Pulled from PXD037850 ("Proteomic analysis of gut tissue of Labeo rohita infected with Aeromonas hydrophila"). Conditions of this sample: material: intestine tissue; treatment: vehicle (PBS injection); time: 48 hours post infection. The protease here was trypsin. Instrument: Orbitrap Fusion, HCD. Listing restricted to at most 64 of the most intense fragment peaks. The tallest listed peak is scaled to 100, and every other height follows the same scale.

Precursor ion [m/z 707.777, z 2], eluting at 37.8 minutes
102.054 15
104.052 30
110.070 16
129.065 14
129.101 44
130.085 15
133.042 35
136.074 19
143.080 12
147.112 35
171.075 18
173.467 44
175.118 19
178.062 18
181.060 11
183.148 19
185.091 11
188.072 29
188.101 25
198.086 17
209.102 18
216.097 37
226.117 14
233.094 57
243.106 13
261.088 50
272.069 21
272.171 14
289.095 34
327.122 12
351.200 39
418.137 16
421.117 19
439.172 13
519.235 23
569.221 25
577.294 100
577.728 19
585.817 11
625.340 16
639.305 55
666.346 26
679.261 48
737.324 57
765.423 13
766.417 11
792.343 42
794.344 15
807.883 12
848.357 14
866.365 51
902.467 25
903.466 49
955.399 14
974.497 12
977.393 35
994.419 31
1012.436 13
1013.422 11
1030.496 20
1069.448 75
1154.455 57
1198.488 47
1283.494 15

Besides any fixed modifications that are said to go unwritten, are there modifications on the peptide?
Yes, namely carbamidomethylation on C3 and carbamidomethylation on C6.

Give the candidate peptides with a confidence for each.
MEC[Carbamidomethyl]QEC[Carbamidomethyl]PEGFK, secure

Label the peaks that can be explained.
Imm-E	102.054
Imm-M	104.052
y1-18	129.101
y1-17	130.085
Imm-C(cam)	133.042
y1	147.112
a2	233.094
b2	261.088
y3	351.200
internal EC[Carbamidomethyl]Q	418.137
b3	421.117
y9-17^2	569.221
y5	577.294
y9^2	577.728
y6	737.324
y7-18	848.357
y7	866.365
y8-17	977.393
y8	994.419
y9	1154.455
y10	1283.494
Probable second peptide in the scan: NTEGGYLC[Carbamidomethyl]SC[Carbamidomethyl]PR (2+), giving y1 175.118, b2 216.097, y2 272.171, y4 519.235, y5 679.261, y6 792.343, y7 955.399, y9 1069.448, y10 1198.488